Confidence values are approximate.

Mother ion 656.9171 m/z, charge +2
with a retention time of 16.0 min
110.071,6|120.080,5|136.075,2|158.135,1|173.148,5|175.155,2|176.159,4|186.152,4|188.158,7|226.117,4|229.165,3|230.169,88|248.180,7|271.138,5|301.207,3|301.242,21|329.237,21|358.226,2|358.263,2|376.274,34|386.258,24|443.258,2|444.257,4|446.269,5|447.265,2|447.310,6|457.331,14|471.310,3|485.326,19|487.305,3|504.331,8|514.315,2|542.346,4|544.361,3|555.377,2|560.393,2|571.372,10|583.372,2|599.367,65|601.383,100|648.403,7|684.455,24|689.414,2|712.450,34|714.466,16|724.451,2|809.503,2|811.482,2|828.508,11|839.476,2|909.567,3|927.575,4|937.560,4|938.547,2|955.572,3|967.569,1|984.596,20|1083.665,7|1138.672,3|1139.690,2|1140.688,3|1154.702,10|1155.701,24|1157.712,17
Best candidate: [TMT6plex]-AAGGLLPAGK[TMT6plex]
Chance of being right: 95%
Elemental formula: C54[13C]8H107N13[15N]2O15
Calculated mass: 1311.8280 Da
Bonds covered: 5 of 9
Neutral mass: 1311.820 Da
Fragment matches:
376.274 y1+
504.331 y3+
601.383 y4+
714.466 y5+
301.207 b1+
599.367 b5+
712.450 b6+
809.503 b7+
937.560 b9+
358.263 y1-H2O+
487.305 y3-NH3+
583.372 y4-H2O+
571.372 a5+
684.455 a6+
909.567 a9+
648.403 parent-NH3++
226.117 internal PAG
230.169 tag ion

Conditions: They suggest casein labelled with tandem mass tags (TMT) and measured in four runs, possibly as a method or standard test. enzyme=trypsin. Which fragmentation method? HCD.